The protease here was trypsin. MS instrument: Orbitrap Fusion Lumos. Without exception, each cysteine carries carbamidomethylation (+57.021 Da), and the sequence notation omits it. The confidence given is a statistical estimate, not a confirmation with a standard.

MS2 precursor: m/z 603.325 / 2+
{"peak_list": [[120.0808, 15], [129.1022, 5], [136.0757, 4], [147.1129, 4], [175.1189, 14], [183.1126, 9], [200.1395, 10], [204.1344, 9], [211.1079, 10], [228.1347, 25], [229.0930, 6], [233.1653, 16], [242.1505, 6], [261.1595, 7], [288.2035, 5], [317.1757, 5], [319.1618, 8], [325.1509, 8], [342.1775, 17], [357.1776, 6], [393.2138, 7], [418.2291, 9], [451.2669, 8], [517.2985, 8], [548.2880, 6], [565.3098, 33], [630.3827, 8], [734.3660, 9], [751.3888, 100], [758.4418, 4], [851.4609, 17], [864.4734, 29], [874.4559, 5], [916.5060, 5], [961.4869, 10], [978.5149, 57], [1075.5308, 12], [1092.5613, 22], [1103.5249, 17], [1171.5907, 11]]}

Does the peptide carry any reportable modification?
No, nothing to report.

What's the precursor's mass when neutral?
Taking the proton mass 1.00728 off the m/z and then multiplying by 2 gives 1204.635 Da.

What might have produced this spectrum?
LNNLWNYLR
Match confidence: confident, 99%

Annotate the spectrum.
751.39,y_5
978.51,y_7
565.31,y_4
864.47,y_6
228.13,b_2
1092.56,y_8
342.18,b_3
175.12,y_1
1075.53,y_8-NH3
961.49,y_7-NH3
200.14,a_2
211.11,b_2-NH3
734.37,y_5-NH3
451.27,y_3
325.15,b_3-NH3
229.09,internal NN
548.29,y_4-NH3
288.20,y_2
136.08,Y immonium
Another precursor seems to contribute: FISDISVEGTQLVVDGK, 3+, precursor 602.99. Ions: y_1 147.11, y_2 204.13, b_2 261.16, y_3 319.16, y_4 418.23, y_5 517.30, y_6 630.38, y_7 758.44, y_9 916.51